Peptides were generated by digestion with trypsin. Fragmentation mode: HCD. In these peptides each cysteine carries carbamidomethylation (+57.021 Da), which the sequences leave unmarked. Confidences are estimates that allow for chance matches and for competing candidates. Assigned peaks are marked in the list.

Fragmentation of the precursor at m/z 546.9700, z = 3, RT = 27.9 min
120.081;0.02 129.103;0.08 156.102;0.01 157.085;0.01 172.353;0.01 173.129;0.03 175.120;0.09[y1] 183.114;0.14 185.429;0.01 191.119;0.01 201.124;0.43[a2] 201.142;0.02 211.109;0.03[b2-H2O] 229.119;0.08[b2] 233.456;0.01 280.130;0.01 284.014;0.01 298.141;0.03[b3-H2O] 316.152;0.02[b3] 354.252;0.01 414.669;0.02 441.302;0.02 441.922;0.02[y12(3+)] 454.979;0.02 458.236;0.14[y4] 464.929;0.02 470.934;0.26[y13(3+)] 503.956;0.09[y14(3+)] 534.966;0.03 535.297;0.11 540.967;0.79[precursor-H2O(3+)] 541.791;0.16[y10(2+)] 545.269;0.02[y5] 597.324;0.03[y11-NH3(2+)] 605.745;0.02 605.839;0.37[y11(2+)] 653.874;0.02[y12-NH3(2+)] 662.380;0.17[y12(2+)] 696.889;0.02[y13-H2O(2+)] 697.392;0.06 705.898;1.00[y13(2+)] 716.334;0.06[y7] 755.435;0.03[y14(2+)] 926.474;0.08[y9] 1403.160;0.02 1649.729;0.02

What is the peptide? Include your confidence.
EVSLKRPLGNSPGER
Match probability: 99%
Also possible: n/a